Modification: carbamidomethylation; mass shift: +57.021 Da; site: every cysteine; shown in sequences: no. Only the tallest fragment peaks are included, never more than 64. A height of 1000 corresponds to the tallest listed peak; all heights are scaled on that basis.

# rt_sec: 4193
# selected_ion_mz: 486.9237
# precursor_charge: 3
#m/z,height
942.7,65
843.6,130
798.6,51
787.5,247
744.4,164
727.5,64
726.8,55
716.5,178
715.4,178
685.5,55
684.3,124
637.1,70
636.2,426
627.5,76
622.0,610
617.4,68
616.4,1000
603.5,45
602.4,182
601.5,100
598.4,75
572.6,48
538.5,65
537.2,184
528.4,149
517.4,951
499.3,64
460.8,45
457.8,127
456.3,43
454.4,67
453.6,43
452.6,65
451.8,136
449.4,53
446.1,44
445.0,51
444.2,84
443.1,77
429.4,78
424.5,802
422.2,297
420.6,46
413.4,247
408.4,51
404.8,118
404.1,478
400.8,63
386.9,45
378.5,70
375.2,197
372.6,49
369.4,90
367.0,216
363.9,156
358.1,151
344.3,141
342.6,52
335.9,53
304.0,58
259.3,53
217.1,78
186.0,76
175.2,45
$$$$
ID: SEKEQLQVLNDR [99%]
Modifications: none
Chemical formula: C60H103N19O23
Calculated mass: 1457.7474 Da
Explained intensity: 53%
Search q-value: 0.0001
Species: Bos taurus
Observed mass: 1457.749 Da
Fragment matches:
mz,ion
175.2,y1
217.1,b2
358.1,b6++
363.9,y6-H2O++
404.1,y3
413.4,b7-H2O++
422.2,b7++
429.4,y7++
456.3,b4-H2O
499.3,y4-H2O
517.4,y4
528.4,b9++
598.4,y5-H2O
602.4,b5
603.5,b5 M+1
616.4,y5
617.4,y5 M+1
622.0,y10++
715.4,b6
744.4,y6
843.6,b7
942.7,b8

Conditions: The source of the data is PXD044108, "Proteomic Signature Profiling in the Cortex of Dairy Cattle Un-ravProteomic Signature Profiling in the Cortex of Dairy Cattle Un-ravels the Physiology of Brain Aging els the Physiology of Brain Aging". The material is from Bos taurus. Conditions of this sample: material: brain cortex; health: healthy; treatment: aged (16-24 years). Enzyme used for proteolysis: trypsin. MS2 spectra: CID, acquired on LTQ Orbitrap. Low-resolution MS/MS; allow 0.5 m/z on fragment masses.